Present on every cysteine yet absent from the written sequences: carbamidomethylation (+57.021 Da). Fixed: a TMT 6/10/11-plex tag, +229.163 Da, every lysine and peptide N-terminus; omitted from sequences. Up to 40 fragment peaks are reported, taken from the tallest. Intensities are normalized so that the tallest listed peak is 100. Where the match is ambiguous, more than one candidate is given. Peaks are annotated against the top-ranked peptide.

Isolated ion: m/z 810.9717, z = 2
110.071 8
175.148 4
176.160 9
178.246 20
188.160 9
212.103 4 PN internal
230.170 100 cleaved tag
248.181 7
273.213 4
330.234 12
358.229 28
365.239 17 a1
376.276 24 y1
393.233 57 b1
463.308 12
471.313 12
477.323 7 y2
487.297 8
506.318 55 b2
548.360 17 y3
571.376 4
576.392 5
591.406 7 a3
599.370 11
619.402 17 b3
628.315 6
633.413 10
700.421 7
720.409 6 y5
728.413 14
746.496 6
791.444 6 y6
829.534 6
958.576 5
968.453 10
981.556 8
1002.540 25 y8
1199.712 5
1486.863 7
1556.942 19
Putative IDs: {"YLIPNAGDATK": 0.99}
Formula: C68[13C]8H123N15[15N]2O21 | Error: -0.0 ppm | Backbone bonds with an ion: 8 of 10 | From protein: TBC1 domain family member 23 (TBC1D23, Q9NUY8) | Residues: 674-684 | Organism: Homo sapiens | Measured neutral mass: 1619.929 Da

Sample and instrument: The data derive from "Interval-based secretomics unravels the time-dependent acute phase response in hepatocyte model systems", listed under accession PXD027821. Sample organism: Homo sapiens. Conditions of this sample: material: secretome (cell culture supernatant). Protease used: trypsin. Note that the instrument was Q Exactive.